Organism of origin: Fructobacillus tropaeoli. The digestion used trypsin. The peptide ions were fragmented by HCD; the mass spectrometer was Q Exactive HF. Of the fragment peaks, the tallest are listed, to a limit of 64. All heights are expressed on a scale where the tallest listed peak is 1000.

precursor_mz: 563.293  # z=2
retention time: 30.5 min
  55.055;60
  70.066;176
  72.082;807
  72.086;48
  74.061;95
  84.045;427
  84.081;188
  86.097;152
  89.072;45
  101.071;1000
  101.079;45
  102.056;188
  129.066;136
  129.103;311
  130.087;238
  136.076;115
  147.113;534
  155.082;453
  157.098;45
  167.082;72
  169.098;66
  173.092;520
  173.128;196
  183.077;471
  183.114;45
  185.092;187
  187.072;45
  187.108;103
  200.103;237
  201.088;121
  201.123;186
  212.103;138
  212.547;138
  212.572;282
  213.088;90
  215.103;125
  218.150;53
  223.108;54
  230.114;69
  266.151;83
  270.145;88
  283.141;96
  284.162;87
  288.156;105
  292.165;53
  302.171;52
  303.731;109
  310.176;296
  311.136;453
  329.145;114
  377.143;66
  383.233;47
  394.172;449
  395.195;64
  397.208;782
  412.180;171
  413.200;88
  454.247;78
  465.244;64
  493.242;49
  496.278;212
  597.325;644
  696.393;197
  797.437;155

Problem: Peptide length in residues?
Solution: 10 residues in total.

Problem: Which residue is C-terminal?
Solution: That is lysine (K).

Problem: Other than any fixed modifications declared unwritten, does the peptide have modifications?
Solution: None to report.

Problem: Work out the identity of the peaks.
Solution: 147.11 y1+ +K | 310.18 y2+ +Y | 397.21 y3+ +S | 496.28 y4+ +V | 597.33 y5+ +T | 696.39 y6+ +V | 797.44 y7+ +T | 201.09 b2+ +EA | 329.15 b3+ +Q | 129.10 y1-H2O+ | 130.09 y1-NH3+ | 292.17 y2-H2O+ | 454.25 y8-H2O++ | 183.08 b2-H2O+ | 311.14 b3-H2O+ | 412.18 b4-H2O+ | 102.06 a1+ | 173.09 a2+ | 169.10 int VS-H2O | 173.13 int TV-CO | 183.11 int TV-H2O | 187.11 int VS | 200.10 int AQ | 201.12 int TV | 212.10 int QT-H2O | 230.11 int QT | 270.15 int TVS-H2O | 284.16 int TVT-H2O | 288.16 int TVS | 302.17 int TVT | 72.08 immonium V | 74.06 immonium T | 84.05 immonium E-H2O | 84.08 immonium K-NH3 | 101.07 immonium Q | 136.08 immonium Y

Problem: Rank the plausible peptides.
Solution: EAQTVTVSYK (confidence 99%)

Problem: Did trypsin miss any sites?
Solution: No.

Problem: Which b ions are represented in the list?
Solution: b2 and b3.

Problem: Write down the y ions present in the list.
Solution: y1, y2, y3, y4, y5, y6 and y7.

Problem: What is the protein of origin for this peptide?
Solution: GntR family (MngR) (FTRO_0060680, A0A3F3H4G2), residues 93 to 102.